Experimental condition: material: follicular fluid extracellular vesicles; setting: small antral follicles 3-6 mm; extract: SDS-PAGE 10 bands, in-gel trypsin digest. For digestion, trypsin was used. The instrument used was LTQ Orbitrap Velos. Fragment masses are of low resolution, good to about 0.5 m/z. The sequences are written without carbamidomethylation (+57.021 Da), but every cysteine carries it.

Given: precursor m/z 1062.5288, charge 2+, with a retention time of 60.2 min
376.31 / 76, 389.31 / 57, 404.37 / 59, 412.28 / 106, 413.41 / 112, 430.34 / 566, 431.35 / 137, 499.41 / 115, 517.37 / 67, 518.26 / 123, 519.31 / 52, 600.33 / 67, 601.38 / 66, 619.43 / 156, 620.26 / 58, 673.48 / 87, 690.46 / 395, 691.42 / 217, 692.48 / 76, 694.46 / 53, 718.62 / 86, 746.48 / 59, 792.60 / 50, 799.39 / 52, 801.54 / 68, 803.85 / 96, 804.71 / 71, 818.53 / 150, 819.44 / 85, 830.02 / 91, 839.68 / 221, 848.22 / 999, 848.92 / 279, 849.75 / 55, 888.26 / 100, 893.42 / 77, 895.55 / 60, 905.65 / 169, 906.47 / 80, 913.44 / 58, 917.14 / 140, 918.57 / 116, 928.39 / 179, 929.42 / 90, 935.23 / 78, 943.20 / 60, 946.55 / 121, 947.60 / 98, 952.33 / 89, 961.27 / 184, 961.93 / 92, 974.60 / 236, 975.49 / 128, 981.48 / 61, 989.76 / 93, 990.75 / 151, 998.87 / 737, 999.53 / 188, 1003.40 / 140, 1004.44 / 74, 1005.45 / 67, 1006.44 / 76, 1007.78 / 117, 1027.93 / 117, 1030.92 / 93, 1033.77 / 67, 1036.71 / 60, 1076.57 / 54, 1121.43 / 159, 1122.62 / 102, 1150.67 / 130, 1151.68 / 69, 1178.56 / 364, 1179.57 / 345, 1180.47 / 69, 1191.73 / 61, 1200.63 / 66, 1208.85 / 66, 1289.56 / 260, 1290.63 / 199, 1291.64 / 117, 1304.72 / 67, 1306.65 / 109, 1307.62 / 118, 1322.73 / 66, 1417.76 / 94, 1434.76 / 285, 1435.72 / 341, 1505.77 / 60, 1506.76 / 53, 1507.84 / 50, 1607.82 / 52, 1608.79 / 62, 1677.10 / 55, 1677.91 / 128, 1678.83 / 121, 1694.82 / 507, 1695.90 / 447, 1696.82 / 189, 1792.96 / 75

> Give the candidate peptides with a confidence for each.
{"KWDPYKQGFGNIATNAEGK": 0.99}

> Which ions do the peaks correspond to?
404.37 [y4] | 412.28 [b3-H2O] | 413.41 [b3-NH3] | 430.34 [b3] | 431.35 [b3 isotope] | 499.41 [a4] | 518.26 [y5] | 519.31 [y5 isotope] | 619.43 [y6] | 620.26 [y6 isotope] | 673.48 [b5-NH3 or y7-NH3] | 690.46 [y7 or b5] | 801.54 [b6-NH3] | 818.53 [b6] | 819.44 [b6 isotope] | 848.22 [y16 2+] | 905.65 [y17 2+] | 918.57 [a7] | 946.55 [b7] | 961.27 [b17 2+] | 974.60 [y10] | 975.49 [y10 isotope] | 989.76 [b18 2+ or y18-H2O 2+] | 998.87 [y18 2+] | 1150.67 [b9] | 1151.68 [b9 isotope] | 1178.56 [y12] | 1304.72 [b11-NH3] | 1306.65 [y13] | 1417.76 [b12-NH3 or y14-NH3] | 1434.76 [y14 or b12] | 1505.77 [b13] | 1506.76 [b13 isotope] | 1677.91 [y16-NH3] | 1678.83 [y16-NH3 isotope] | 1694.82 [y16] | 1695.90 [y16 isotope] | 1792.96 [y17-NH3]

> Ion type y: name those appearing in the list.
y4, y5, y6, y10, y12, y13, y16, y17 and y18.